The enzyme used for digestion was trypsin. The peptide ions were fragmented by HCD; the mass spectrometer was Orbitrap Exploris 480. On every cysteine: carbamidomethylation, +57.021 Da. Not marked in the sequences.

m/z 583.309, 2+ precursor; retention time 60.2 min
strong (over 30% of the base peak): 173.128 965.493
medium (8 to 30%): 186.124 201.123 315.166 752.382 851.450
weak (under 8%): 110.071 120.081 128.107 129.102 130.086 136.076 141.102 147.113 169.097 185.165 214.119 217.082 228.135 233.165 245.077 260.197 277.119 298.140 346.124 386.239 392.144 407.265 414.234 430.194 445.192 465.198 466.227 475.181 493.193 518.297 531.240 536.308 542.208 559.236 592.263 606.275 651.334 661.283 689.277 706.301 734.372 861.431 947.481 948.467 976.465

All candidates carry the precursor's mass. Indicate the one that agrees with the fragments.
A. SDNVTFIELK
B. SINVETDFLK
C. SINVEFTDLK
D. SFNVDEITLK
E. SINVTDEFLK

Answer: E

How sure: 99%
Ions assigned:
* 120.08 = immonium F
* 129.10 = y1-H2O
* 130.09 = y1-NH3
* 147.11 = y1
* 173.13 = a2
* 186.12 = internal NV-CO
* 201.12 = b2
* 214.12 = internal NV
* 217.08 = internal TD
* 228.14 = internal IN
* 245.08 = internal DE
* 260.20 = y2
* 277.12 = internal EF
* 298.14 = b3-NH3
* 315.17 = b3
* 346.12 = internal TDE
* 386.24 = a4
* 392.14 = internal DEF
* 407.27 = y3
* 414.23 = b4
* 430.19 = internal NVTD
* 445.19 = internal VTDE
* 493.19 = internal TDEF
* 518.30 = y4-H2O
* 536.31 = y4
* 651.33 = y5
* 734.37 = y6-H2O
* 752.38 = y6
* 851.45 = y7
* 947.48 = y8-H2O
* 948.47 = y8-NH3
* 965.49 = y8